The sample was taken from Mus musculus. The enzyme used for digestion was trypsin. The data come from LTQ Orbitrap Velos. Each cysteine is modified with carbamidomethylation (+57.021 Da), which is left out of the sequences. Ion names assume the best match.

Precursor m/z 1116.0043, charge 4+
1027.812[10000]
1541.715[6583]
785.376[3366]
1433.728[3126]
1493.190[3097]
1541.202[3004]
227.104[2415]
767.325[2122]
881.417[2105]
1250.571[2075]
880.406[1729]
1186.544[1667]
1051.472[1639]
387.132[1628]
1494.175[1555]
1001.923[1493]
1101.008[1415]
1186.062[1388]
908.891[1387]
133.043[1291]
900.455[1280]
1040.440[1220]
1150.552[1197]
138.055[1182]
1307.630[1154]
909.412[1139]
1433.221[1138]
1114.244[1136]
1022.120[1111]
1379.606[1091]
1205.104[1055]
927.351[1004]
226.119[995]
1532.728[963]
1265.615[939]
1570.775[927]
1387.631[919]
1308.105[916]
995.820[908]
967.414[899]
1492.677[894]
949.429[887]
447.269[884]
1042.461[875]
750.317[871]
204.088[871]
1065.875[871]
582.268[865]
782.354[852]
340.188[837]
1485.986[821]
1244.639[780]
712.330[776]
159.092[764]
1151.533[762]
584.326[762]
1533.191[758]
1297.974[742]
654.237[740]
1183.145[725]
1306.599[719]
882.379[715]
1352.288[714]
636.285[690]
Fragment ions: y4 = 447.27; y5 = 584.33; y8 = 900.46; y14²⁺ = 785.38; y16²⁺ = 908.89; y18²⁺ = 1001.92; y19²⁺ = 1051.47; y20²⁺ = 1101.01; y21²⁺ = 1150.55; y22²⁺ = 1186.06; y23²⁺ = 1250.57; y27²⁺ = 1493.19; y28²⁺ = 1541.72; b5 = 636.29; b6 = 767.33; b7 = 880.41; b8 = 1040.44; b11 = 1379.61; y19-H2O²⁺ = 1042.46; y28-NH3²⁺ = 1533.19; internal-PEL = 340.19; internal-CPE = 387.13; imm(C(cam)) = 133.04
Assignment: ISCQFMLCPELPPN[Deamidated]CIEAVVVADSCPQCGQVGCVHSGRK
Confidence: medium